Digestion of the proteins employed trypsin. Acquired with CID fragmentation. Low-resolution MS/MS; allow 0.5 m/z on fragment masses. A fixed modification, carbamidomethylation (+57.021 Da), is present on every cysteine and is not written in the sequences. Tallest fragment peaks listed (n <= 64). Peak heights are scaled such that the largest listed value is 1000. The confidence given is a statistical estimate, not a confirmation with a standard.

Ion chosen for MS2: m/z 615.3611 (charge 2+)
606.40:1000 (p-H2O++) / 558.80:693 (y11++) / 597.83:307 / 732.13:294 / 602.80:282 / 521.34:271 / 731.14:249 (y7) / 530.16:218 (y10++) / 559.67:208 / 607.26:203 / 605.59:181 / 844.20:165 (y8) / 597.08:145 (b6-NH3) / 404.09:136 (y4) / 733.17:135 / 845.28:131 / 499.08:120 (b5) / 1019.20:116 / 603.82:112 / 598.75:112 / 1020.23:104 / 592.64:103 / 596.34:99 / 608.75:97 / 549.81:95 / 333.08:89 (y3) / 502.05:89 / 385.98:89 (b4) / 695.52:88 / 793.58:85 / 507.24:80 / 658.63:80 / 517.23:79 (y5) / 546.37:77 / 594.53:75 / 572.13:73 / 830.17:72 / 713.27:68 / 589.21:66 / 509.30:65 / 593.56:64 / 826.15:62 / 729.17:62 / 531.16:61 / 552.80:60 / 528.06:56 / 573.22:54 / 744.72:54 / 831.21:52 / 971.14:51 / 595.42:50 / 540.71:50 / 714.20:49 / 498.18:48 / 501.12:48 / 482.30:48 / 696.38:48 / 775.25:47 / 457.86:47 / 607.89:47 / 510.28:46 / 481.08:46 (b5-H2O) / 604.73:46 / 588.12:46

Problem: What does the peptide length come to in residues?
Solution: Residues: 12.

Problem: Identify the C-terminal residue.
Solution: Lysine, K.

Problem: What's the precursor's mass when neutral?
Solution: The expression (m/z − 1.00728) × 2 evaluates to 1228.708 Da.

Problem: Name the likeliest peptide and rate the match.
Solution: LGSQLDVLASVK
Confidence: confident

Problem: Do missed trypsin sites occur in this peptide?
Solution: There are none.